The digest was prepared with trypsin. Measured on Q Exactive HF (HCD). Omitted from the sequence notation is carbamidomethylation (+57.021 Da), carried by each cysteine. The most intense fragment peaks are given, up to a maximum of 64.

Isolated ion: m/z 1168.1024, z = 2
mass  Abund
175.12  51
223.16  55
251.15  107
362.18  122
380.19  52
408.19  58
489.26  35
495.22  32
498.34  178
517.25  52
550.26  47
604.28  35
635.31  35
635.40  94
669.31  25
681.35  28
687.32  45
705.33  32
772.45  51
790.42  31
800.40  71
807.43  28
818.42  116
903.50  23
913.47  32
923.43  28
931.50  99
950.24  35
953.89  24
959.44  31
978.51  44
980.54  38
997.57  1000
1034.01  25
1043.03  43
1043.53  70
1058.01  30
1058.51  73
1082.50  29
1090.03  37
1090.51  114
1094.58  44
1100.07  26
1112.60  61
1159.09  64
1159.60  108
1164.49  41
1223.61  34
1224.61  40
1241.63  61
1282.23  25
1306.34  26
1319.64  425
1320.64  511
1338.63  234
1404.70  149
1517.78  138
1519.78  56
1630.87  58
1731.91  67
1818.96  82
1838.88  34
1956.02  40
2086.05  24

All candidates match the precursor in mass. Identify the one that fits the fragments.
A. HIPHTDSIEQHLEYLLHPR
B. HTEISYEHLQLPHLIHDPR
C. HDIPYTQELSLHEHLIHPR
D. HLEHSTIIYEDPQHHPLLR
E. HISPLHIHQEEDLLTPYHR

Candidate D: HLEHSTIIYEDPQHHPLLR. The b and y ions that match come to 4 for A, 1 for B, 3 for C, 25 for D and 3 for E.

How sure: high
Peak labels:
| m/z | ion |
|---|---|
| 175.12 | y1+ |
| 498.34 | y4+ |
| 635.40 | y5+ |
| 772.45 | y6+ |
| 997.57 | y8+ |
| 1112.60 | y9+ |
| 1241.63 | y10+ |
| 1404.70 | y11+ |
| 1517.78 | y12+ |
| 1630.87 | y13+ |
| 1731.91 | y14+ |
| 1818.96 | y15+ |
| 1956.02 | y16+ |
| 978.51 | y16++ |
| 1043.03 | y17++ |
| 251.15 | b2+ |
| 380.19 | b3+ |
| 517.25 | b4+ |
| 604.28 | b5+ |
| 705.33 | b6+ |
| 818.42 | b7+ |
| 931.50 | b8+ |
| 1094.58 | b9+ |
| 1223.61 | b10+ |
| 1338.63 | b11+ |
| 980.54 | y8-NH3+ |
| 1224.61 | y10-NH3+ |
| 807.43 | y13-NH3++ |
| 1034.01 | y17-H2O++ |
| 362.18 | b3-H2O+ |
| 687.32 | b6-H2O+ |
| 800.40 | b7-H2O+ |
| 959.44 | b16-NH3++ |
| 223.16 | a2+ |
| 489.26 | a4+ |
| 790.42 | a7+ |
| 903.50 | a8+ |
| 1159.09 | precursor-H2O++ |
| 1159.60 | precursor-NH3++ |
| 1043.53 | y17++ M+1 |